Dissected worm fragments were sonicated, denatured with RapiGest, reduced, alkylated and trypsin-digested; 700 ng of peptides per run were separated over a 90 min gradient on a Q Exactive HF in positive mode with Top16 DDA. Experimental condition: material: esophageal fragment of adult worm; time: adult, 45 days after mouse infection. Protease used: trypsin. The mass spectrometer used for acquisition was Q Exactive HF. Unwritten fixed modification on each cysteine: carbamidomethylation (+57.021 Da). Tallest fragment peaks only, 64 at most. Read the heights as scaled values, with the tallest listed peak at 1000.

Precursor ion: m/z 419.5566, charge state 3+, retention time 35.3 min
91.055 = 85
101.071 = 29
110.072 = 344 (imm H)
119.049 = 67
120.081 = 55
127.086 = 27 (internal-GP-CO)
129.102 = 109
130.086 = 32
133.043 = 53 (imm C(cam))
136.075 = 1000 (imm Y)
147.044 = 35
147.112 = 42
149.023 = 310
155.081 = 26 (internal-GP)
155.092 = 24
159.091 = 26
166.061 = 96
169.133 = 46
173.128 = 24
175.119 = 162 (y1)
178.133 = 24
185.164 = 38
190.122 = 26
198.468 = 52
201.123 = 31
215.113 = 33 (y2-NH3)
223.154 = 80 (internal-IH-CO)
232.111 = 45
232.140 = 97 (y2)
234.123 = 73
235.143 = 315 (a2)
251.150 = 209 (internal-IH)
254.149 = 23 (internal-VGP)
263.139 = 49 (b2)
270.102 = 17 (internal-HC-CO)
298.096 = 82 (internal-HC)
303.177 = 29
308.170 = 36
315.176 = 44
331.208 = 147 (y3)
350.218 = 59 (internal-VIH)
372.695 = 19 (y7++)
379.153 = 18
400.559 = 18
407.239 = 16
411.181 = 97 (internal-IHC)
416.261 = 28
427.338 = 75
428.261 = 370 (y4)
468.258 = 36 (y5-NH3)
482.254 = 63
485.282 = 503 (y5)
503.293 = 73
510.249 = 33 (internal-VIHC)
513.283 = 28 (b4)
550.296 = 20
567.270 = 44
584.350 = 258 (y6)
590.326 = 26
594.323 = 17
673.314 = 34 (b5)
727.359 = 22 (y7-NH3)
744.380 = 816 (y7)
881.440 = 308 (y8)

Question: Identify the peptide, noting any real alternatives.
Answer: YVIHCVGPVGR
Estimated probability: 99%

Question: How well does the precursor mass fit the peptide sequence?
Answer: The calculated m/z comes out at 419.5571, for an error of -1.3 ppm.

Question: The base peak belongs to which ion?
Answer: m/z 136.075 is assigned as imm Y, that is, the immonium ion of tyrosine.